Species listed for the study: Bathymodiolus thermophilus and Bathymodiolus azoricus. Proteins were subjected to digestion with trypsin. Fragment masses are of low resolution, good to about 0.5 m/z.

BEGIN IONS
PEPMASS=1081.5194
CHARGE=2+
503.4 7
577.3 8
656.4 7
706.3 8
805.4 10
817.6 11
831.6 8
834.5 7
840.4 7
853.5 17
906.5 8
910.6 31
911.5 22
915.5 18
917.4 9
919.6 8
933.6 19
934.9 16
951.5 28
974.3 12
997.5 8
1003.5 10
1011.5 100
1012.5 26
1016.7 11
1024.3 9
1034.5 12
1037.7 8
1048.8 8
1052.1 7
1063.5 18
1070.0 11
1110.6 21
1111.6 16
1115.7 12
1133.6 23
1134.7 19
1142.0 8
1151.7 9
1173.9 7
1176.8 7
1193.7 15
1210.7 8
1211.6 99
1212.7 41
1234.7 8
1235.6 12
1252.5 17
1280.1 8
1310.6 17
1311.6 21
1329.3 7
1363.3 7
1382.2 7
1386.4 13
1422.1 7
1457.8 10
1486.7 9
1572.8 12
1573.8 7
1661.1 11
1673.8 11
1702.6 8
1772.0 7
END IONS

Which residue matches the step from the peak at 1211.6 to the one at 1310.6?
The gap is 99.0, which matches valine (V), residue mass 99.1.

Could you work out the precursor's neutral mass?
2161.024 Da, obtained as 2 × (m/z − 1.00728).

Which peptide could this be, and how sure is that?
{"STSNLSDFVTVTGFESVDTR": 0.99}

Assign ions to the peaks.
y(9) at 1011.5, y(11) at 1211.6, y(11) iso1 at 1212.7, y(8) at 910.6, b(9) at 951.5, y(9) iso1 at 1012.5, b(11)-H2O at 1133.6, y(8) iso1 at 911.5, y(10) at 1110.6, b(11)-H2O iso1 at 1134.7, b(9)-H2O at 933.6, y(7) at 853.5, y(12) at 1310.6, y(10) iso1 at 1111.6, y(17)-H2O 2+ at 934.9, y(11)-H2O at 1193.7, y(14) at 1572.8, b(10)-H2O at 1034.5, b(12)-NH3 at 1235.6, y(13) at 1457.8, b(11) at 1151.7, y(5) at 577.3, y(6) at 706.3, b(12)-H2O at 1234.7, b(17) at 1772.0, y(14) iso1 at 1573.8, b(8)-H2O at 834.5, b(5) at 503.4

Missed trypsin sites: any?
None were missed.

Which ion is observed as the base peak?
m/z 1011.5 is due to y(9), that is, the last 9 residues (TGFESVDTR), charge 1+.

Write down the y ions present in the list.
y5, y6, y7, y8, y9, y10, y11, y12, y13 and y14.